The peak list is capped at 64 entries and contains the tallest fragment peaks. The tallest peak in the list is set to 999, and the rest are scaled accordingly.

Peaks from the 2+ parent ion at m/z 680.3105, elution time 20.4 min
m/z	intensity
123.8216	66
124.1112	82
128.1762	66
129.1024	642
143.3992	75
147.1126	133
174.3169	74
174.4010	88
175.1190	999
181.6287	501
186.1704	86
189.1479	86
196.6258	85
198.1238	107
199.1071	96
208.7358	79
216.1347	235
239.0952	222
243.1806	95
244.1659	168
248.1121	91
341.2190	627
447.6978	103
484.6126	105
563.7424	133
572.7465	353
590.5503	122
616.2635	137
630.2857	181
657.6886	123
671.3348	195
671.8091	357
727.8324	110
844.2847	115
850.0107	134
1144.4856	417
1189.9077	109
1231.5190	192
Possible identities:
* KSPSEDDMEPPK [0.90]
Chemical formula: C56H90N14O23S; Mass error: +3.0 ppm; Matched intensity: 43%; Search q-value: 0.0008; Measured neutral mass: 1358.606 Da; Order taken from the database: P3-E9
Identified fragments:
- y1-H2O, 129.1024
- y1, 147.1126
- b2-H2O, 198.1238
- b2-NH3, 199.1071
- b2, 216.1347
- y2, 244.1659
- y3, 341.2190
- y10-H2O(2+), 563.7424
- y10(2+), 572.7465
- y11(2+), 616.2635
- y10, 1144.4856
- y11, 1231.5190

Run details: The origin of the sample is Cricetulus griseus. Sample details: strain: CHO-K1GS (non-antibody producing); material: cell pellet; medium: CD FortiCHO with 4 mM L-glutamine; treatment: cycloheximide before harvest; dose: 100 µg/ml for 5 min; time: 96 h (exponential phase). Cleavage enzyme: trypsin. Fragmentation was carried out by HCD, with Orbitrap Eclipse as the instrument.